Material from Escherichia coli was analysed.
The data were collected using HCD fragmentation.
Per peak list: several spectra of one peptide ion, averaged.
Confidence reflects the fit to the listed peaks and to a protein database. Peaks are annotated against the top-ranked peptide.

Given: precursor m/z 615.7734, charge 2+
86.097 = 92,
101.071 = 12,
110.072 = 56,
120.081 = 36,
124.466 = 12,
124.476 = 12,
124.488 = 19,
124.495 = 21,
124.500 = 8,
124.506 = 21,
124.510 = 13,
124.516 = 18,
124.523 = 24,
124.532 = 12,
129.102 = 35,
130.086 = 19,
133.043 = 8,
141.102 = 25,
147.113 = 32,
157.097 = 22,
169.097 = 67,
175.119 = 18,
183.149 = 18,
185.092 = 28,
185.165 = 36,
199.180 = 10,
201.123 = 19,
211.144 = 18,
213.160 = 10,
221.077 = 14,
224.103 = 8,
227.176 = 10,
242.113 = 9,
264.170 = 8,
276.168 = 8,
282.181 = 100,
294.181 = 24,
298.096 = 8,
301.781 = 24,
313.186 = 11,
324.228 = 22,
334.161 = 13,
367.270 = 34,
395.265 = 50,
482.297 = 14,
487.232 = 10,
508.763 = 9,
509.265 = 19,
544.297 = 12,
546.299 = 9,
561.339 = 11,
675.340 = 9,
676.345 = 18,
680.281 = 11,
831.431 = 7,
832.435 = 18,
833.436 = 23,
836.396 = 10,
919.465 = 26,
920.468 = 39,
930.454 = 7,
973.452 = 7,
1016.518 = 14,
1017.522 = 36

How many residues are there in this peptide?
Peptide length = 10 residues.

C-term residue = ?
Residue: lysine (K).

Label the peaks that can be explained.
147.113 y1, 294.181 y2, 561.339 y5, 836.396 y7, 973.452 y8, 487.232 y8^2, 129.102 y1-H2O, 130.086 y1-NH3, 276.168 y2-H2O, 133.043 a1, 86.097 Imm-L/I, 110.072 Imm-H, 120.081 Imm-F

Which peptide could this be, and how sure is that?
C(+57.02)PHC(+57.02)DGPLFK
Certainty: 99%
Other candidates: nothing close

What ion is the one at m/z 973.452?
You are looking at y8 at m/z 973.452, which corresponds to the last 8 residues (HCDGPLFK), charge 1+.